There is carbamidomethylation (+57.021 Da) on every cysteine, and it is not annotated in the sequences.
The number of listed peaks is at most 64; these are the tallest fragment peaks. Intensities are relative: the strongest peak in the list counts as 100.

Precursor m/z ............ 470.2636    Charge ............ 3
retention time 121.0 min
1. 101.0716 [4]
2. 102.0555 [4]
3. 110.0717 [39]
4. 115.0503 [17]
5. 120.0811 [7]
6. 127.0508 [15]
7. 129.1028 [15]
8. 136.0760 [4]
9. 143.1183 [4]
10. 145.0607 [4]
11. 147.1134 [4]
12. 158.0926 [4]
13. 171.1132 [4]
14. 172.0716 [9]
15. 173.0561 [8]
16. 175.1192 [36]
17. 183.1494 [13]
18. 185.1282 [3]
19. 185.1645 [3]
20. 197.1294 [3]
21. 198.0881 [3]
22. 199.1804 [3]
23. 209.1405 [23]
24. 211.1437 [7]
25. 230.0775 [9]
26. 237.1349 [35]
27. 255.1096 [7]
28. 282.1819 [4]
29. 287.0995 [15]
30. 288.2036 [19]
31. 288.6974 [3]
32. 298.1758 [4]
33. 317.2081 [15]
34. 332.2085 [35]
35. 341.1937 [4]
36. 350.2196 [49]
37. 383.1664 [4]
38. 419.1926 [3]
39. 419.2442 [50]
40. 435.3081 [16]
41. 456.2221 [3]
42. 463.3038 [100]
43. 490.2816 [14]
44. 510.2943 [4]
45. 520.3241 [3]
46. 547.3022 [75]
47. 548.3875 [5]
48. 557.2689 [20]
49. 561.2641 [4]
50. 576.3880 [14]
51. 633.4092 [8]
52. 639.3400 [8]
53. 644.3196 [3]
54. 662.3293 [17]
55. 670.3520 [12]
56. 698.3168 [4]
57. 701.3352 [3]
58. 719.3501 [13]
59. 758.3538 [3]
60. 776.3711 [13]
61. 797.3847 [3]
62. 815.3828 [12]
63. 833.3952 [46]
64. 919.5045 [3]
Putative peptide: HVLIIGGGDGAMLR
P(correct): 0.99
Molecular formula: C61H105N19O17S; Mass error: +2.4 ppm; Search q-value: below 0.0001; Species: Escherichia coli; Observed mass: 1407.769 Da; Residues the ladder does not order: H1-V2
Labelled peaks: 175.1192 y1+ +R; 288.2036 y2+ +L; 419.2442 y3+ +M; 490.2816 y4+ +A; 547.3022 y5+ +G; 662.3293 y6+ +D; 719.3501 y7+ +G; 776.3711 y8+ +G; 833.3952 y9+ +G; 237.1349 b2+ +HV; 350.2196 b3+ +L; 463.3038 b4+ +I; 576.3880 b5+ +I; 288.6974 b5++; 633.4092 b6+ +G; 317.2081 b6++; 919.5045 b10+; 158.0926 y1-NH3+; 644.3196 y6-H2O+; 701.3352 y7-H2O+; 815.3828 y9-H2O+; 332.2085 b3-H2O+; 209.1405 a2+; 435.3081 a4+; 115.0503 internal-GG; 143.1183 internal-IG-CO; 145.0607 internal-GD-CO; 171.1132 internal-IG; 172.0716 internal-GGG; 173.0561 internal-GD; 230.0775 internal-GGD; 287.0995 internal-GGGD; 110.0717 Imm-H

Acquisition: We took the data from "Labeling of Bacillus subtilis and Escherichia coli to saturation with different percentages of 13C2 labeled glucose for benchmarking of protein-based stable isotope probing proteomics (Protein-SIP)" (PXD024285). Species in the dataset: Escherichia coli and Bacillus subtilis subsp. subtilis 6051-HGW. Experimental condition: strain: K12; material: cells; medium: M9 minimal medium with glucose; treatment: glucose-2-13C labeling; dose: 0% 13C2 glucose (natural abundance). Proteolysis was carried out with trypsin. Spectra were recorded on Q Exactive Plus using HCD fragmentation.